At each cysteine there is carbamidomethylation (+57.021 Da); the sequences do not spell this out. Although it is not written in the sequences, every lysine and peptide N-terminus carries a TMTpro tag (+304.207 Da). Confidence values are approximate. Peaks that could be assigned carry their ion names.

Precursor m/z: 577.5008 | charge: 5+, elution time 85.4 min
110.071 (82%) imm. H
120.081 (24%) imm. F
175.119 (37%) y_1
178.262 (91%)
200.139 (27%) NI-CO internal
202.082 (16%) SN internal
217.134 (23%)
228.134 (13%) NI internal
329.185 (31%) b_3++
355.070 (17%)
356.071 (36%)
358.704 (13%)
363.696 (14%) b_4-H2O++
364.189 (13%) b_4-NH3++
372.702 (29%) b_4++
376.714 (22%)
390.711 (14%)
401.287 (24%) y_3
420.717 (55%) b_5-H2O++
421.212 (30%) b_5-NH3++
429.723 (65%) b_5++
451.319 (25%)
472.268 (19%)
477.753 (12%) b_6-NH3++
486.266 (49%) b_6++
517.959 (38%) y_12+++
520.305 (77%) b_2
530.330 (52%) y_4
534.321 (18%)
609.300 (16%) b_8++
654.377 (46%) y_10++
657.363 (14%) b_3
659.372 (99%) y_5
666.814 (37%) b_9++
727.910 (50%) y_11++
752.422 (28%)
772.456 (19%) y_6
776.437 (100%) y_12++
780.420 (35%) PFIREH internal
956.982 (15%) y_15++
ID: TNHSNIMDDPFIREHIEELLR [0.99]
Modifications: only the fixed ones; Calculated mass: 2882.4670 Da; Mass error: +0.2 ppm; Explained intensity: 79%; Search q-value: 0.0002; Species: Mus musculus; Precursor neutral mass: 2882.468 Da; Order taken from the database: T1-N2, M7-D8, I12-H15

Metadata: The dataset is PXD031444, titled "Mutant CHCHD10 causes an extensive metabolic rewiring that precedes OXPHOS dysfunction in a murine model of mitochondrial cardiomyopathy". The sample comes from Mus musculus. Digestion: trypsin. Instrument: Orbitrap Fusion Lumos, HCD.